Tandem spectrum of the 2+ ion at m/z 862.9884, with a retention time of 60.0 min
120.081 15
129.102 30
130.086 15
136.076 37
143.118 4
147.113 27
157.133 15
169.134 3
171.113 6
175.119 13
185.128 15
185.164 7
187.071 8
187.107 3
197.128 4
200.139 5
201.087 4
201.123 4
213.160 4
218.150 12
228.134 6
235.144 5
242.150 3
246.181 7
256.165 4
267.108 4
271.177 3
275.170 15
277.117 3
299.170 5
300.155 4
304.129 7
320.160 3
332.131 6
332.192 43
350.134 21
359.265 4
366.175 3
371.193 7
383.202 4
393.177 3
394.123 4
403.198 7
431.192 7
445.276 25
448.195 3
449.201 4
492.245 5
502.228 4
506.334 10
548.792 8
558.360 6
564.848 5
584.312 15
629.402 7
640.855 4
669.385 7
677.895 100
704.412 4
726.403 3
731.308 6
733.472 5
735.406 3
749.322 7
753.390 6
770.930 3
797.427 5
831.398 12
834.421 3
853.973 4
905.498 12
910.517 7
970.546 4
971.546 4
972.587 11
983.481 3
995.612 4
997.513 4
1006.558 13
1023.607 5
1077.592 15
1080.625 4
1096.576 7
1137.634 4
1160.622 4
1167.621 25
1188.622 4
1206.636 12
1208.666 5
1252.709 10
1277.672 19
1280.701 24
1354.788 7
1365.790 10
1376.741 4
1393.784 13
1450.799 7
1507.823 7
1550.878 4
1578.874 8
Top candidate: ALADPERPFVAIIGGAK [99%]
Modifications: none
Formula: C79H129N21O22
Intensity explained: 61%
Bond coverage: 13 of 16
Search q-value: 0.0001
Explained peaks:
imm F 120.081
y1-18 129.102
y1-17 130.086
VA-28 internal 143.118
y1 147.113
a2 157.133
VA internal 171.113
b2 185.128
y2-18 200.139
y2-17 201.123
y2 218.150
IGG internal 228.134
b3 256.165
y3 275.170
IGGA internal 299.170
LAD internal 300.155
y4 332.192
b4 371.193
PER internal 383.202
y5 445.276
b10^2+ 548.792
y6 558.360
y11^2+ 564.848
b11^2+ 584.312
y7 629.402
b12^2+ 640.855
y13-17^2+ 669.385
y13^2+ 677.895
y14-18^2+ 726.403
y14^2+ 735.406
b7 753.390
y15^2+ 770.930
y10 972.587
b9 997.513
b10 1096.576
b11 1167.621
a12 1252.709
b12 1280.701
y13 1354.788
a13 1365.790
b13 1393.784
b14 1450.799
b15 1507.823
a16 1550.878
b16 1578.874
Probable co-eluting peptide: EGYVAEATGDNIFIVK [z=2] - b2 187.071, y2 246.181, b3 350.134, y3 359.265, b4 449.201, y4 506.334, y9 1006.558, y10 1077.592, y11 1206.636, y12 1277.672, y13 1376.741

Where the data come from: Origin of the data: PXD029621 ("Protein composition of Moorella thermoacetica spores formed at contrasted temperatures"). The biological material was derived from Moorella thermoacetica ATCC 39073. Sample conditions: strain: ATCC 39073; material: spores; treatment: sporulation at 55 °C; medium: meat liver agar; extract: total spore protein extract. Digestion enzyme: trypsin. These are HCD spectra acquired on Exactive Plus.